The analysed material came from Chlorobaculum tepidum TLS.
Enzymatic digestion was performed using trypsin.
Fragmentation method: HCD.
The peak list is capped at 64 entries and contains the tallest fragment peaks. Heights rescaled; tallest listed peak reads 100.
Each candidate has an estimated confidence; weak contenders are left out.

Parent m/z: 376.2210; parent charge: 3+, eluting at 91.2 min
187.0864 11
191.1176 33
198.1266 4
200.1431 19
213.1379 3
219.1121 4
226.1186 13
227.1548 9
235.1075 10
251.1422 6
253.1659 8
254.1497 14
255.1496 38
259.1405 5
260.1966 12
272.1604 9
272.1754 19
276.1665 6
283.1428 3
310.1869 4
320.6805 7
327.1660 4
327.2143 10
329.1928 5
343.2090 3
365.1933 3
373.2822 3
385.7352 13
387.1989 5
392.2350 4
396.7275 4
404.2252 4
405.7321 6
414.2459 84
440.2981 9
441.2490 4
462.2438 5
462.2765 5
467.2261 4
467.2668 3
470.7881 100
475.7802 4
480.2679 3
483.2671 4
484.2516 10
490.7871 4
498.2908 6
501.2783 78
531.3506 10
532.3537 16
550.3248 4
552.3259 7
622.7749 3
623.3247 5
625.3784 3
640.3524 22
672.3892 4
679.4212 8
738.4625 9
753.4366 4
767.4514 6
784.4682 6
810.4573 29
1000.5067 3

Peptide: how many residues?
9 residues.

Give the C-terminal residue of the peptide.
Arginine (R)

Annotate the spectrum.
y2 +TR = 276.17 | y3 +Q = 404.23 | y4 +P = 501.28 | y4²⁺ = 251.14 | y5²⁺ +R = 329.19 | y6²⁺ +I = 385.74 | y7²⁺ +G = 414.25 | y8²⁺ +L = 470.79 | y2-NH3 = 259.14 | y3-NH3 = 387.20 | y4-H2O = 483.27 | y4-NH3 = 484.25 | y5-NH3 = 640.35 | y5-NH3²⁺ = 320.68 | y6-NH3 = 753.44 | y7-NH3 = 810.46 | y7-NH3²⁺ = 405.73 | y8-NH3²⁺ = 462.28 | a2 = 272.18 | int(PQ) = 226.12 | int(PQT) = 327.17 | int(GIR) = 327.21 | int(LGIR) = 440.30

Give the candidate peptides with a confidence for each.
WLGIRPQTR (prob. 99%)

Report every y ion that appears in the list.
y2, y3, y4, y5, y6, y7 and y8.

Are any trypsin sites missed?
None were missed.

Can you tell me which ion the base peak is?
The peak at m/z 470.7881 is assigned to y8²⁺, which represents the last 8 residues (LGIRPQTR), charge 2+.

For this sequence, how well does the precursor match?
A theoretical m/z of 376.2208 puts the error at +0.4 ppm.